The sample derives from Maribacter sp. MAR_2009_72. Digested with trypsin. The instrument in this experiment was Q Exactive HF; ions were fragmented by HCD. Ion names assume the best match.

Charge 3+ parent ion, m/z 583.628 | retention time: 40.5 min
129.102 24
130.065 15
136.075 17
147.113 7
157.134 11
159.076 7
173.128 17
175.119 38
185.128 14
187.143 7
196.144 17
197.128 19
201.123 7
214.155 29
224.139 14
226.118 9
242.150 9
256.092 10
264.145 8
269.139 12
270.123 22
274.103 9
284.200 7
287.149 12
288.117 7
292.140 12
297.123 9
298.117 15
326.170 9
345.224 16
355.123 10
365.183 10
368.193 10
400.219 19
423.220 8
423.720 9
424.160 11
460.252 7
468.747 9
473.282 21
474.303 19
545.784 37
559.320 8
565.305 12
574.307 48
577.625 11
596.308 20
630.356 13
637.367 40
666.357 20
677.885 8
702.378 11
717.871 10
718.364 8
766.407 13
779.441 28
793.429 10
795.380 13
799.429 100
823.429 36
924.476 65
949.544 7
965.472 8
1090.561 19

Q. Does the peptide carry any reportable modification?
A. Modified: yes (methylation on E11).

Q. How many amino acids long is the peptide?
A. Residues: 16.

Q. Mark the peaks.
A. 175.12 -> y1; 345.22 -> y3; 460.25 -> y4; 559.32 -> y5; 702.38 -> y6; 799.43 -> y7; 400.22 -> y7^2; 468.75 -> y8^2; 1090.56 -> y10; 545.78 -> y10^2; 596.31 -> y11^2; 717.87 -> y14^2; 298.12 -> b2-NH3; 795.38 -> b8-H2O; 287.15 -> a2; 577.63 -> prec-H2O^3; 292.14 -> int. PGH

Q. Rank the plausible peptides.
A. QWGSVTPGHPE(+14.02)VDVAR (confidence 90%)

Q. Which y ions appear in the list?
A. y1, y3, y4, y5, y6, y7, y8, y10, y11 and y14.